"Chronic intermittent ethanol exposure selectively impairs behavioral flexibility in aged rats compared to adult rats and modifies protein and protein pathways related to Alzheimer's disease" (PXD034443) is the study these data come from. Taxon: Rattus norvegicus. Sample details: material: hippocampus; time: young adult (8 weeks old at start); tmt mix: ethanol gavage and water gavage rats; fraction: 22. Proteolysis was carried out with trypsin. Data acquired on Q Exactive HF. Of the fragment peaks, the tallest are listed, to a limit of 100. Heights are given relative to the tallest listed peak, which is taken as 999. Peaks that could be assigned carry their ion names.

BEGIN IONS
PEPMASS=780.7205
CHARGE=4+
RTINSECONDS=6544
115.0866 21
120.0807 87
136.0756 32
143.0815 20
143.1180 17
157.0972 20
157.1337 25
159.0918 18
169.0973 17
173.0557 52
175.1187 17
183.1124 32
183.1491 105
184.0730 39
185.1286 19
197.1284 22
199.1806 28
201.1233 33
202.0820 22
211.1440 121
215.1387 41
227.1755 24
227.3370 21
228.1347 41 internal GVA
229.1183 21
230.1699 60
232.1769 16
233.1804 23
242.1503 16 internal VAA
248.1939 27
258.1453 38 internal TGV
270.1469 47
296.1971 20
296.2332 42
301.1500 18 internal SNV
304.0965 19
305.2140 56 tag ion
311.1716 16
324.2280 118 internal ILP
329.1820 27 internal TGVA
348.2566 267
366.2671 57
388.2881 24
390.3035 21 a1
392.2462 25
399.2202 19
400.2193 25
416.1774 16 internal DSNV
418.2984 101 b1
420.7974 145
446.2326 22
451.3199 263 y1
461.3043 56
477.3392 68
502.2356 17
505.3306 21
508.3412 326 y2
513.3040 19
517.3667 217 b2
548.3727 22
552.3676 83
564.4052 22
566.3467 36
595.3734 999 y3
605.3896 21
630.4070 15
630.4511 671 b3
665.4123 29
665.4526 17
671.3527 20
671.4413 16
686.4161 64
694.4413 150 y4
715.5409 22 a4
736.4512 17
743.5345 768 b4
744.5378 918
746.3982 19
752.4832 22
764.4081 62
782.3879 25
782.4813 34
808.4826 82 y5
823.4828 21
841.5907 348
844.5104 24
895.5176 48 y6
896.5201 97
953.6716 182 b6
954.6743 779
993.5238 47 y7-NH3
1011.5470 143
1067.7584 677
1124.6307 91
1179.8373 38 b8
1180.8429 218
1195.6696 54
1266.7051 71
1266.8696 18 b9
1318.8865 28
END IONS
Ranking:
1. [TMTpro]-LVILPLIISSMITGVAALDSNVSGK[TMTpro] (99%)
PTMs: a TMTpro tag on the N-terminus and a TMTpro tag on K25; Calculated mass: 3118.8536 Da; Precursor error: -0.2 ppm; Bonds covered: 13 of 24; Organism: Rattus norvegicus